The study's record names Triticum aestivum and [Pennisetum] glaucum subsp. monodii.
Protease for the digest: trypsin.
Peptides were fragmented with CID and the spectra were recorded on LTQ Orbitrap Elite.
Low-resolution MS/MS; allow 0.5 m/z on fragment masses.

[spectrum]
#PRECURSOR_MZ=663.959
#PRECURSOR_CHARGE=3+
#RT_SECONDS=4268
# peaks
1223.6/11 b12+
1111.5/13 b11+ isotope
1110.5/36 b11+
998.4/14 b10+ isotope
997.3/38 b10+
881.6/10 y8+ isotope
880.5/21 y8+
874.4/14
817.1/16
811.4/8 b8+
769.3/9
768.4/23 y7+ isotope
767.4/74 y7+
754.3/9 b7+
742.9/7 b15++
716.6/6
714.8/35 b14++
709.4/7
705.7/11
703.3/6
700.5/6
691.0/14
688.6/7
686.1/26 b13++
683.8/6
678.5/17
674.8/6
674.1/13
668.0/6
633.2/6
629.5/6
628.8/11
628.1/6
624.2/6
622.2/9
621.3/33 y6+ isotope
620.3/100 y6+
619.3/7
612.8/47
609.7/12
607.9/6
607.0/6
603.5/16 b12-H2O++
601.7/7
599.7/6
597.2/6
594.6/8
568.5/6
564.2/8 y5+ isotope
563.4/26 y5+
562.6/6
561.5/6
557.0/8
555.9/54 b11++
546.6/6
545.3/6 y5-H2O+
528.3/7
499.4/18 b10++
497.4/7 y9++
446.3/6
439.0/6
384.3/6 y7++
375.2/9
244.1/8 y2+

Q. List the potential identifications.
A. HADDEGEGGEIIFGGM[Oxidation]DPK, highly likely, 90%

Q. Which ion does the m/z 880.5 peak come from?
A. You are looking at y8+ at m/z 880.5, which corresponds to the last 8 residues (IFGGMDPK), charge 1+.

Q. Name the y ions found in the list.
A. y2, y5, y6, y7, y8 and y9.

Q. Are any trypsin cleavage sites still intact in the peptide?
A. No.

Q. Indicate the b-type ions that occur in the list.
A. b7, b8, b10, b11, b12, b13, b14 and b15.